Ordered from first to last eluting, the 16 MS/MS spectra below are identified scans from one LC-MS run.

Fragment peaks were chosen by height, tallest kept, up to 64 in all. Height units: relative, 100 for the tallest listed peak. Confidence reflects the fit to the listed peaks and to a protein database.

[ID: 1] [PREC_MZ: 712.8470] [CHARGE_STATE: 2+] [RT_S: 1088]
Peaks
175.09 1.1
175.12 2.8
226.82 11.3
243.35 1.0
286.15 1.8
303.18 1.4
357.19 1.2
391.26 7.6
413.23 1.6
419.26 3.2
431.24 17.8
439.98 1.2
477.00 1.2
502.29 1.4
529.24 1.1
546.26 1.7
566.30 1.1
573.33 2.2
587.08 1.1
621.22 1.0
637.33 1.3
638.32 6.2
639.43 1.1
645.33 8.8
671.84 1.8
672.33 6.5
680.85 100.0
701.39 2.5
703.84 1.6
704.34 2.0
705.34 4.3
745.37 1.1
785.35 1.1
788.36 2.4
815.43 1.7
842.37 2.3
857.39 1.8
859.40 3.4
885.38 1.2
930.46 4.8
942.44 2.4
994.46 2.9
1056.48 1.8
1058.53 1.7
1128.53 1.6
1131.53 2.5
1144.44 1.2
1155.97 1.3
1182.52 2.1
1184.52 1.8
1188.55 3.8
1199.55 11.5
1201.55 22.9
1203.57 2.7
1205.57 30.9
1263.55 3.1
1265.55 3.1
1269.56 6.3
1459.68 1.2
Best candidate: [TMTpro]-NM[Oxidation]AQNDQQR
Chance of being right: 99%
Elemental formula: C49[13C]7H94N18[15N]2O21S; Theoretical neutral mass: 1423.6799 Da; Explained intensity: 53%; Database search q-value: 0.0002; Residues the ladder does not order: Q4-N5
Annotation:
y1 175.12
y2-17 286.15
y2 303.18
a1 391.26
y3-18 413.23
b1 419.26
y3 431.24
b2-64 502.29
y4-17 529.24
y4 546.26
b2 566.30
b3-64 573.33
b3 637.33
prec-64^2+ 680.85
b4-64 701.39
prec-18^2+ 703.84
prec-17^2+ 704.34
y6 788.36
b5-64 815.43
y7-17 842.37
y7 859.40
b6-64 930.46
y8-64 942.44
b6 994.46

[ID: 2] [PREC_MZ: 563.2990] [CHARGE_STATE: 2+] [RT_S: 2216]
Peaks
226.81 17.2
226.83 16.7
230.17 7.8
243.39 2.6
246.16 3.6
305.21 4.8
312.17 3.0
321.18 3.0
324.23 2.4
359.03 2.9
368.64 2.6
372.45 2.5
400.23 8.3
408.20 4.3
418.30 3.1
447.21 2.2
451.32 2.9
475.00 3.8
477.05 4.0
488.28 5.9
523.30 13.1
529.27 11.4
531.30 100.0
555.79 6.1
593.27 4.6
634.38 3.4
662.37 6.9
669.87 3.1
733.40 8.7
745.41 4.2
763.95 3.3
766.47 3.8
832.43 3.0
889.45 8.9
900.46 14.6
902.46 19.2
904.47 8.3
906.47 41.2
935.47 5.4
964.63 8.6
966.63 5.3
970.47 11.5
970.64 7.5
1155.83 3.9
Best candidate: [TMTpro]-LDEAM[Oxidation]AR
Chance of being right: 90%
Elemental formula: C40[13C]7H81N11[15N]2O16S; Theoretical neutral mass: 1124.5820 Da; Explained intensity: 38%; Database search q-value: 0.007; Residues the ladder does not order: A6-R7
Annotation:
y2 246.16
intact tag 305.21
y4-64 400.23
b1 418.30
y5-64 529.27
prec-64^2+ 531.30
y5 593.27
a3 634.38
b3 662.37
b4 733.40

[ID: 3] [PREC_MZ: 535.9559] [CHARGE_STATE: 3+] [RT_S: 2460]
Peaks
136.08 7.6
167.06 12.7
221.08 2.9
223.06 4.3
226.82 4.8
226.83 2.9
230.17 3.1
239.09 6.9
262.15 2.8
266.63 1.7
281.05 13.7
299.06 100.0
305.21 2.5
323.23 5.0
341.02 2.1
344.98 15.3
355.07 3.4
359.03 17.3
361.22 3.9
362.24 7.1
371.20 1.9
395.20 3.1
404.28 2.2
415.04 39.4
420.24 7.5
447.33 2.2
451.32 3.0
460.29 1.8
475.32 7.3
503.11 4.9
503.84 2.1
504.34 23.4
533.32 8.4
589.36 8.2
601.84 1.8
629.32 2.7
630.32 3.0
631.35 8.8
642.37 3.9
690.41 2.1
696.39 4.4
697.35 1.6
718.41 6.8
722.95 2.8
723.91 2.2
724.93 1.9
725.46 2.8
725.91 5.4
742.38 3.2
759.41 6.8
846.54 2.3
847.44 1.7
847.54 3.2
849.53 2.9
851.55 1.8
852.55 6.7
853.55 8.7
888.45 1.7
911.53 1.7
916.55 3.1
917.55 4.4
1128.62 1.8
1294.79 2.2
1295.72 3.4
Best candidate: [TMTpro]-GLNEEQGNVVSR
Chance of being right: 90%
Elemental formula: C60[13C]7H113N19[15N]2O24; Theoretical neutral mass: 1604.8443 Da; Explained intensity: 16%; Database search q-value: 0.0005; Residues the ladder does not order: G7-N8, S11-R12
Annotation:
y2 262.15
intact tag 305.21
y3 361.22
b1 362.24
y7-18^2+ 371.20
a2 447.33
y4 460.29
b2 475.32
b3 589.36
y6 631.35
a4 690.41
b4 718.41
y7-17 742.38
y7 759.41
b5 847.44
y8 888.45

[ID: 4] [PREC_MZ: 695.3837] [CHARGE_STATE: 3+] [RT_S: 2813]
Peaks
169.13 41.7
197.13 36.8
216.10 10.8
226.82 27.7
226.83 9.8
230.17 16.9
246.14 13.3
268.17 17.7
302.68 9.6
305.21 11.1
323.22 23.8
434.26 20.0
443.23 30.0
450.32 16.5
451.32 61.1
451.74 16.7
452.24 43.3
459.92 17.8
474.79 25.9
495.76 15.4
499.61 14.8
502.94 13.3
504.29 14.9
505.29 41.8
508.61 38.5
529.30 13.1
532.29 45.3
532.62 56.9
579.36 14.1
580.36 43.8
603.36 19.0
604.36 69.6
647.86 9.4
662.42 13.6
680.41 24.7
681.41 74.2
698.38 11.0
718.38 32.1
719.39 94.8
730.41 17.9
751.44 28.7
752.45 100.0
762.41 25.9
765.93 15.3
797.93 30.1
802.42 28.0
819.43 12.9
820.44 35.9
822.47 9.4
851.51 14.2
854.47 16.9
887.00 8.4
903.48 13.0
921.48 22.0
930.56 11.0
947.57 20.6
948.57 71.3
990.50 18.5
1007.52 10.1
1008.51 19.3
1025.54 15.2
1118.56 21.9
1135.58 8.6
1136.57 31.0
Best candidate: [TMTpro]-EAVDTTSQPVATEK[TMTpro]
Chance of being right: 99%
Elemental formula: C77[13C]14H152N18[15N]4O32; Theoretical neutral mass: 2083.1294 Da; Explained intensity: 54%; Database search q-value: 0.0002; Residues the ladder does not order: none
Annotation:
int PV-28 169.13
int PV 197.13
int SQ 216.10
int PVA 268.17
intact tag 305.21
b1 434.26
y1 451.32
y6^2+ 474.79
b2 505.29
y2 580.36
b3 604.36
y3 681.41
b4 719.39
y4 752.45
b5-18 802.42
b5 820.44
y5 851.51
b6-18 903.48
b6 921.48
y6-18 930.56
y6 948.57
b7-18 990.50
b7 1008.51
b8-18 1118.56
b8 1136.57

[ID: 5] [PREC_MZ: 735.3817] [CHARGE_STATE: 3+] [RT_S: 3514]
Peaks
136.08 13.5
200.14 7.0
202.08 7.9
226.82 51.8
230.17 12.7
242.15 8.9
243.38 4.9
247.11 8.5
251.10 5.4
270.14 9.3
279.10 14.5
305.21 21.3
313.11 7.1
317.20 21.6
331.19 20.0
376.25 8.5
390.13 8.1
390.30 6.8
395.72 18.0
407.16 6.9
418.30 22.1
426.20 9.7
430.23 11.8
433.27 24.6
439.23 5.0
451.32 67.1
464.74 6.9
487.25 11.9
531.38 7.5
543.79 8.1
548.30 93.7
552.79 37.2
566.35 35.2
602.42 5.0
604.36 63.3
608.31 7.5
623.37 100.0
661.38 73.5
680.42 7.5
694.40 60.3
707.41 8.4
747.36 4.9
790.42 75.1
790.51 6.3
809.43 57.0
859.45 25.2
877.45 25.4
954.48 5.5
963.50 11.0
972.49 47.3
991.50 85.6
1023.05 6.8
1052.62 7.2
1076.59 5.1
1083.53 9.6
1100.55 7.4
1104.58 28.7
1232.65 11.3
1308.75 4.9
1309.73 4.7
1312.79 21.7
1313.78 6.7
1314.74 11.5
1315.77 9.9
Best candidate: [TMTpro]-QDIESNLQYDAGDK[TMTpro]
Chance of being right: 99%
Elemental formula: C82[13C]14H152N20[15N]4O34; Theoretical neutral mass: 2203.1254 Da; Explained intensity: 66%; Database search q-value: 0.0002; Residues the ladder does not order: none
Annotation:
immonium Y 136.08
int SN 202.08
int LQ 242.15
int YD-28 251.10
int YD 279.10
intact tag 305.21
int QYD 407.16
b1 433.27
y1 451.32
b2 548.30
y2 566.35
y3 623.37
b3 661.38
y4 694.40
b4 790.42
y5 809.43
b5-18 859.45
b5 877.45
y6-18 954.48
a6 963.50
y6 972.49
b6 991.50
a7 1076.59
y7-17 1083.53
y7 1100.55
b7 1104.58
b8 1232.65

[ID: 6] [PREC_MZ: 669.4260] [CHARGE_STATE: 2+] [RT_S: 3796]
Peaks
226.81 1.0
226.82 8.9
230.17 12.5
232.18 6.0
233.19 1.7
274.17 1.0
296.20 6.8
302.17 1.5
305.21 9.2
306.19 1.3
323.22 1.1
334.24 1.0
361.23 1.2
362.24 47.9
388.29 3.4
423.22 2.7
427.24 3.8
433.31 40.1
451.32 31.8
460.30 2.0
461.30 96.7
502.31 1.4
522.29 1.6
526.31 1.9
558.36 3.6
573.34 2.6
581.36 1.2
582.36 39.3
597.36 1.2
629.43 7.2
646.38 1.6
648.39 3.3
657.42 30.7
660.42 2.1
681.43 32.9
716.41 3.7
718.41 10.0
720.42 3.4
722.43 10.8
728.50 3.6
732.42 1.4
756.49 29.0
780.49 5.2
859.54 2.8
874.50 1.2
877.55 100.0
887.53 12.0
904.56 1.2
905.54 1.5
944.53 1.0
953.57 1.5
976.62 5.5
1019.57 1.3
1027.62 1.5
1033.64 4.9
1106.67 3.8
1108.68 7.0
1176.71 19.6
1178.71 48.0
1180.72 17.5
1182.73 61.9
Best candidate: [TMTpro]-GVPVVMK[TMTpro]
Chance of being right: 99%
Elemental formula: C49[13C]14H110N10[15N]4O14S; Theoretical neutral mass: 1336.8398 Da; Explained intensity: 66%; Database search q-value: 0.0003; Residues the ladder does not order: none
Annotation:
int VPV 296.20
intact tag 305.21
a1 334.24
b1 362.24
int PVVM 427.24
a2 433.31
y1 451.32
b2 461.30
b3 558.36
y2 582.36
a4 629.43
b4 657.42
prec-18^2+ 660.42
y3 681.43
a5 728.50
b5 756.49
y4 780.49
a6 859.54
y5 877.55
b6 887.53
y6 976.62

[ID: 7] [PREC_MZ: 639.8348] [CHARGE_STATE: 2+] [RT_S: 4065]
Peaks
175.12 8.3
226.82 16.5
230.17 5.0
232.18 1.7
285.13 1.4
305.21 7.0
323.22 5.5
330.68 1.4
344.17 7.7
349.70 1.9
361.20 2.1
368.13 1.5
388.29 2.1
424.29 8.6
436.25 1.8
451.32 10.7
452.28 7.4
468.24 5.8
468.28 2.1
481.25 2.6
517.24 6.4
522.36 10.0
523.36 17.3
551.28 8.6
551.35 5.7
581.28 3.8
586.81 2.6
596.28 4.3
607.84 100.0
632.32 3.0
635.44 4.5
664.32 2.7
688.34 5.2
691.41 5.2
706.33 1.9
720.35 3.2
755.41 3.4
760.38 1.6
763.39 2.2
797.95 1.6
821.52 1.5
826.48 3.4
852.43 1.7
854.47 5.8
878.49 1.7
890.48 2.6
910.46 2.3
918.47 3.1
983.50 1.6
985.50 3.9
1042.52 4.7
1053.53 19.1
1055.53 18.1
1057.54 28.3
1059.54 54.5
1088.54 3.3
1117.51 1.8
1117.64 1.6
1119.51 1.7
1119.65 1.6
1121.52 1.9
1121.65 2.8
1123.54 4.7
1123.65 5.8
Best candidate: [TMTpro]-FVM[Oxidation]GYWR
Chance of being right: 90%
Elemental formula: C55[13C]7H88N12[15N]2O13S; Theoretical neutral mass: 1277.6552 Da; Explained intensity: 41%; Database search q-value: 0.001; Residues the ladder does not order: none
Annotation:
y1 175.12
intact tag 305.21
y2-17 344.17
y2 361.20
a1 424.29
b1 452.28
a2 523.36
b2 551.35
y4 581.28
prec-64^2+ 607.84
y5-64 664.32
b4-64 691.41
b4 755.41
y6-64 763.39
b5-64 854.47
a5 890.48
b5 918.47

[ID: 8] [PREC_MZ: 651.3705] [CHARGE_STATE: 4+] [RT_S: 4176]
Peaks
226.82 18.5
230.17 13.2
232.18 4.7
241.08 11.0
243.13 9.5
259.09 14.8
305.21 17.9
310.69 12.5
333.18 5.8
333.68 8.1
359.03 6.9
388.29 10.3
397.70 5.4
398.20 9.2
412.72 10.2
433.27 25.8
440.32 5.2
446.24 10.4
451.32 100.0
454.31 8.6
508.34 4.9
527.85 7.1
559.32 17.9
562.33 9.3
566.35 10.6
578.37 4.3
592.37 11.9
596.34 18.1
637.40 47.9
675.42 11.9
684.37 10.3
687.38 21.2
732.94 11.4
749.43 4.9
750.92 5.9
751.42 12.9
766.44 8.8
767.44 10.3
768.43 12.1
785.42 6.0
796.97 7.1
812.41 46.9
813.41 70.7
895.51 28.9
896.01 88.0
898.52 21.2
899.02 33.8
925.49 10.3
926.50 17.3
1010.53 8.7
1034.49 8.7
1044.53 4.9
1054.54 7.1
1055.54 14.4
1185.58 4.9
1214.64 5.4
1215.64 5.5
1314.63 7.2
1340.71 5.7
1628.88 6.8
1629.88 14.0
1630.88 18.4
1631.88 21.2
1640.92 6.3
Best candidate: [TMTpro]-WALLK[TMTpro]DEQSVHQIAAER
Chance of being right: 90%
Elemental formula: C104[13C]14H190N28[15N]4O33; Theoretical neutral mass: 2601.4524 Da; Explained intensity: 12%; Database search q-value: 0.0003; Residues the ladder does not order: W1-A2, L4-E7, S9-V10, A14-R17
Annotation:
intact tag 305.21
y7^2+ 412.72
y4 446.24
y5 559.32
b2 562.33
b3 675.42
y6 687.38
b7^2+ 732.94
b8^2+ 796.97
y9 1010.53
Probable co-eluting peptide: [TMTpro]-QYSELEEEWK[TMTpro] [z=3] - y1 451.32, b2 596.34, y2 637.40, y3 766.44, b4 812.41, b5 925.49, b6 1054.54

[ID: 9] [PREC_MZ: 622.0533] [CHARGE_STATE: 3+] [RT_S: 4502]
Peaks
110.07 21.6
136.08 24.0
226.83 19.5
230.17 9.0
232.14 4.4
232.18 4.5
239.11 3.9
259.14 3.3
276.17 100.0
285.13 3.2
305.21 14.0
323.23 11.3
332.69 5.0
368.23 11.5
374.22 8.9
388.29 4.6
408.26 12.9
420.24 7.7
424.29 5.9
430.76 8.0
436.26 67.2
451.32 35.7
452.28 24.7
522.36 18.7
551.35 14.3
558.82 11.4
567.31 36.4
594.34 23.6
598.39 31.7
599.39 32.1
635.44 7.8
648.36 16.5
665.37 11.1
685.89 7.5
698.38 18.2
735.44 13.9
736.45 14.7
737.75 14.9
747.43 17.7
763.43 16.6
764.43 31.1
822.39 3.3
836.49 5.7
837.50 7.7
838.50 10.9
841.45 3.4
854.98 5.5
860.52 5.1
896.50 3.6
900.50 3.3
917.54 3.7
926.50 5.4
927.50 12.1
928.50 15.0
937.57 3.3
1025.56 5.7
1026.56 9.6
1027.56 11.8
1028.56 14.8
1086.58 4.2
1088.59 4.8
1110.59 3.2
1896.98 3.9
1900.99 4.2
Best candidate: [TMTpro]-TNQVLGQALLAK[TMTpro]
Chance of being right: 90%
Elemental formula: C71[13C]14H148N18[15N]4O23; Theoretical neutral mass: 1863.1439 Da; Explained intensity: 15%; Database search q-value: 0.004; Residues the ladder does not order: T1-Q3, Q7-L9
Annotation:
intact tag 305.21
y1 451.32
y2 522.36
y3 635.44
b3 648.36
b4 747.43
b5 860.52
b6-17 900.50
b6 917.54
b7-17 1028.56
Probable co-eluting peptide: [TMTpro]-FDPVYVTHFK[TMTpro] [z=3] - b2 567.31, y2 598.39, b4 763.43, y4 836.49, b5 926.50, b6 1025.56

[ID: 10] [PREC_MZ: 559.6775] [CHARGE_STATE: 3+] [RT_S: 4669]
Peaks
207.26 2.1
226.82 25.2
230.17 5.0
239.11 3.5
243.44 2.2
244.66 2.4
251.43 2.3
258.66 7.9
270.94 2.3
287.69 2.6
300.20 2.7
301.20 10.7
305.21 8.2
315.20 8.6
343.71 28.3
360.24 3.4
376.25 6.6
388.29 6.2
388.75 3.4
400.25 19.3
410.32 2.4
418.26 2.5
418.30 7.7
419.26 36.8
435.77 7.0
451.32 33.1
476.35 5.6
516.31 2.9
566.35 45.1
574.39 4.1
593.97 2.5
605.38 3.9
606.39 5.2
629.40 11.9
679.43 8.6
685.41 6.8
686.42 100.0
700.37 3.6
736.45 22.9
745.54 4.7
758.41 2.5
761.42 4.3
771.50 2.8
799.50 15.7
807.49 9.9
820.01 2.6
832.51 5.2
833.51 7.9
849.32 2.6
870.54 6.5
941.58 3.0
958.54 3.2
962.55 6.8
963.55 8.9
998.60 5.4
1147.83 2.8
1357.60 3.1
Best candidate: [TMTpro]-NPLGLAAGLDK[TMTpro]
Chance of being right: 99%
Elemental formula: C63[13C]14H131N15[15N]4O21; Theoretical neutral mass: 1676.0118 Da; Explained intensity: 55%; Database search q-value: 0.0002; Residues the ladder does not order: none
Annotation:
intact tag 305.21
b1 419.26
y1 451.32
b2 516.31
y2 566.35
b3 629.40
y3 679.43
b4 686.42
y4 736.45
a5 771.50
b5 799.50
y5 807.49
b6 870.54
b7 941.58
b8 998.60

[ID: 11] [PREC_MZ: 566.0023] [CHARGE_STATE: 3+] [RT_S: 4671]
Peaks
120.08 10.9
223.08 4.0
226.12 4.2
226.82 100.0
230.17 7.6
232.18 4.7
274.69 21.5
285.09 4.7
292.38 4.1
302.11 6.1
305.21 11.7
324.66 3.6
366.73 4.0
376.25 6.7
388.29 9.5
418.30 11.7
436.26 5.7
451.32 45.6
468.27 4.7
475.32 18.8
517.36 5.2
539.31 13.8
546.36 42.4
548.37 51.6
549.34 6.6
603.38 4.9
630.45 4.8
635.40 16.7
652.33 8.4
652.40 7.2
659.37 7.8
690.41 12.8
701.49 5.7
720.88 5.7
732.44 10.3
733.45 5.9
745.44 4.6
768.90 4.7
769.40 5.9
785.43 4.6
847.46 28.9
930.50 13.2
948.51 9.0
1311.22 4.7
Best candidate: [TMTpro]-LGAWDTLSPK[TMTpro]
Chance of being right: 99%
Elemental formula: C66[13C]14H128N14[15N]4O21; Theoretical neutral mass: 1694.9853 Da; Explained intensity: 50%; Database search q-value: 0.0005; Residues the ladder does not order: none
Annotation:
y2^2+ 274.69
int WD 302.11
intact tag 305.21
b1 418.30
y1 451.32
b2 475.32
b3 546.36
y2 548.37
y3 635.40
b4 732.44
b5 847.46
b6-18 930.50
b6 948.51

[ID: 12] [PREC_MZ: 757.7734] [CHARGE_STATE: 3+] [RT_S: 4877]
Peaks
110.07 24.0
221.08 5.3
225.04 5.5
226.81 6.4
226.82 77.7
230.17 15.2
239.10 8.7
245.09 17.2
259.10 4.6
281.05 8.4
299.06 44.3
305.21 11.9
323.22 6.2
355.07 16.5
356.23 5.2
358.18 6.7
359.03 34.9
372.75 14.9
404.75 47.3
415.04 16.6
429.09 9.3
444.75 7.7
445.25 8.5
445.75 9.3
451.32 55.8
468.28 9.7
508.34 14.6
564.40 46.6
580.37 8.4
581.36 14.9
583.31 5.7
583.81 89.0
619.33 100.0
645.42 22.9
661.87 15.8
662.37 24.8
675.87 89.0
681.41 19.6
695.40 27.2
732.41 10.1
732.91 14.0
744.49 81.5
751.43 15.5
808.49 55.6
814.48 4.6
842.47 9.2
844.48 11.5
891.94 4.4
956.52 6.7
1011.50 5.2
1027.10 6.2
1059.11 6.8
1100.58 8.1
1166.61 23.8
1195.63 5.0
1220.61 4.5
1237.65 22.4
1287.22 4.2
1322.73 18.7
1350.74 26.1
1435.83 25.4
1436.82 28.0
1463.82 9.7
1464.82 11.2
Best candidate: [TMTpro]-RFSLEGGDALIPM[Oxidation]LK[TMTpro]
Chance of being right: 99%
Elemental formula: C90[13C]14H173N21[15N]4O28S; Theoretical neutral mass: 2270.2954 Da; Explained intensity: 58%; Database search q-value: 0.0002; Residues the ladder does not order: R1-L4, E5-D8
Annotation:
int PM[Oxidation] 245.09
intact tag 305.21
y3^2+ 356.23
int IPM[Oxidation] 358.18
b4^2+ 404.75
y1 451.32
y2 564.40
b8^2+ 583.81
b9^2+ 619.33
b10^2+ 675.87
b11^2+ 732.41
b11^2+ 13C 732.91
y4-64 744.49
b4 808.49
b8 1166.61
b9-17 1220.61
b9 1237.65
a10 1322.73
b10 1350.74
a11 1435.83
a11 13C 1436.82
b11 1463.82
b11 13C 1464.82

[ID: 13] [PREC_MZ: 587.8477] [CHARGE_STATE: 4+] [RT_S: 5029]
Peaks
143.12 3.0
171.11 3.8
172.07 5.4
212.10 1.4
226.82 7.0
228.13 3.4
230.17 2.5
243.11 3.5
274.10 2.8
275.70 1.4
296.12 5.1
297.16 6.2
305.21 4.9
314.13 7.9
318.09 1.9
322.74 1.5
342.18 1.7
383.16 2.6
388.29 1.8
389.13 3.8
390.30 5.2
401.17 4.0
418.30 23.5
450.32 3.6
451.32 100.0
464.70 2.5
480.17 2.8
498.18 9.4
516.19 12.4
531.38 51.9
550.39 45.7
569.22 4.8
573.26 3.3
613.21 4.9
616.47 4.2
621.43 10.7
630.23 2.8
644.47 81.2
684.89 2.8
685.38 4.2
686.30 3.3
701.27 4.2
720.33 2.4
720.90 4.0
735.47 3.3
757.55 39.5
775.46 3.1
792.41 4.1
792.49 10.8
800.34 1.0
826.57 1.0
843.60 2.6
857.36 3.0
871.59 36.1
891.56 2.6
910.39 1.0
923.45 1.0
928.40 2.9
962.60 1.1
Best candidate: [TMTpro]-ILLINPTDSDAVGNAVK[TMTpro]
Chance of being right: 99%
Elemental formula: C92[13C]14H180N22[15N]4O32; Theoretical neutral mass: 2347.3608 Da; Explained intensity: 84%; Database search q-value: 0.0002; Residues the ladder does not order: P6-D10
Annotation:
int AV-28 143.12
int AV 171.11
int GN 172.07
int NP 212.10
int IN 228.13
int GNA 243.11
int SDA 274.10
y2^2+ 275.70
int PTD-18 296.12
intact tag 305.21
int PTD 314.13
int DSD 318.09
int AVGN 342.18
int DSDA 389.13
a1 390.30
int PTDS 401.17
b1 418.30
y1 451.32
int PTDSD 516.19
b2 531.38
y2 550.39
a3 616.47
y3 621.43
b3 644.47
y4 735.47
b4 757.55
y5-17 775.46
y5 792.49
a5 843.60
b5 871.59
y6 891.56
y7 962.60

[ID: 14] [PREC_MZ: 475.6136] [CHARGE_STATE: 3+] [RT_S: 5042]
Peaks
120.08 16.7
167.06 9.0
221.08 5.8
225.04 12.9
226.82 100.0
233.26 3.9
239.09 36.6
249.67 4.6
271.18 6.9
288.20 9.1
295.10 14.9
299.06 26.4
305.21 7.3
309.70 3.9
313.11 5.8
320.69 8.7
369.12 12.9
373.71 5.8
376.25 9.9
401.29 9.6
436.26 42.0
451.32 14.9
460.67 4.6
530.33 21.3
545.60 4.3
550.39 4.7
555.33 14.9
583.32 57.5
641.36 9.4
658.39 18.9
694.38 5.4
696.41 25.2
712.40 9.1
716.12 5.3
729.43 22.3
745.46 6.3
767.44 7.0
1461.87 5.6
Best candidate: [TMTpro]-MFLAQEIIR
Chance of being right: 99%
Elemental formula: C59[13C]7H110N14[15N]2O16S; Theoretical neutral mass: 1423.8182 Da; Explained intensity: 49%; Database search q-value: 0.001; Residues the ladder does not order: I8-R9
Annotation:
immonium F 120.08
y2-17 271.18
y2 288.20
intact tag 305.21
y5-18^2+ 320.69
y3 401.29
b1 436.26
y4 530.33
a2 555.33
b2 583.32
y5-17 641.36
y5 658.39
b3 696.41
y6-17 712.40
y6 729.43
b4 767.44

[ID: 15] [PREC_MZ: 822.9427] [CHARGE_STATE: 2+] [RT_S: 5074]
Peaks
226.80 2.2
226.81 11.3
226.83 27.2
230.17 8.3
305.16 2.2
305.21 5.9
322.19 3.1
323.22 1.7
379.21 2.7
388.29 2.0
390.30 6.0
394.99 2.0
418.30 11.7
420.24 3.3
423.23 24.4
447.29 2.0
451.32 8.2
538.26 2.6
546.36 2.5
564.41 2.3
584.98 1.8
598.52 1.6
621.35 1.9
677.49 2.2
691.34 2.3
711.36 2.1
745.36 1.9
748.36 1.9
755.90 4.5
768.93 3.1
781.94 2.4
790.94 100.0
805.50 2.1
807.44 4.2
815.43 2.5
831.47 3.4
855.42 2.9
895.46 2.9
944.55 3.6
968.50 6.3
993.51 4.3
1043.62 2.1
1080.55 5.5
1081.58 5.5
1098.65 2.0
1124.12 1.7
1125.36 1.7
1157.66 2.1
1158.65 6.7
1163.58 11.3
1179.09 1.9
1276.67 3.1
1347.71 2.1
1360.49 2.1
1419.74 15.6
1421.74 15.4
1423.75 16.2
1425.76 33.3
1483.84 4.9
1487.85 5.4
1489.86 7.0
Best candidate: [TMTpro]-LM[Oxidation]SWGLVDTFR
Chance of being right: 99%
Elemental formula: C69[13C]7H118N16[15N]2O20S; Theoretical neutral mass: 1643.8666 Da; Explained intensity: 46%; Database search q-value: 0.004; Residues the ladder does not order: L6-V7, F10-R11
Annotation:
y2-17 305.16
intact tag 305.21
y2 322.19
a1 390.30
b1 418.30
y3 423.23
y4 538.26
prec-64^2+ 790.94
y7 807.44
b5-64 831.47
b5 895.46
b6-64 944.55
y8 993.51
b7-64 1043.62
y9 1080.55
b8-64 1158.65
y10-64 1163.58

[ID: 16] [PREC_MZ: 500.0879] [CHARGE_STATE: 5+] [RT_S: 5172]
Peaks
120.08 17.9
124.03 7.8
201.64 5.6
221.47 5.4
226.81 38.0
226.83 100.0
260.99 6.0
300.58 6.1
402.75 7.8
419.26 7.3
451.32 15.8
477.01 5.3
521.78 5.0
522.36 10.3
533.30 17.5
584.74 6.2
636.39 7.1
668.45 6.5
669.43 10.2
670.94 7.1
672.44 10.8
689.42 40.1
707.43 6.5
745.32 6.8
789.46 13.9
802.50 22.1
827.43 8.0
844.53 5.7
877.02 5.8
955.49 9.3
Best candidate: [TMTpro]-GGNFFQPTILVDVPANAK[TMTpro]
Chance of being right: 99%
Elemental formula: C103[13C]14H184N24[15N]4O31; Theoretical neutral mass: 2495.4033 Da; Explained intensity: 25%; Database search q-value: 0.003; Residues the ladder does not order: G1-G2, P7-V13
Annotation:
immonium F 120.08
y5^2+ 402.75
b2 419.26
y1 451.32
y2 522.36
b3 533.30
y3 636.39
y4 707.43
b5 827.43
b6 955.49

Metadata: enzyme=trypsin. MS instrument: Orbitrap Fusion Lumos.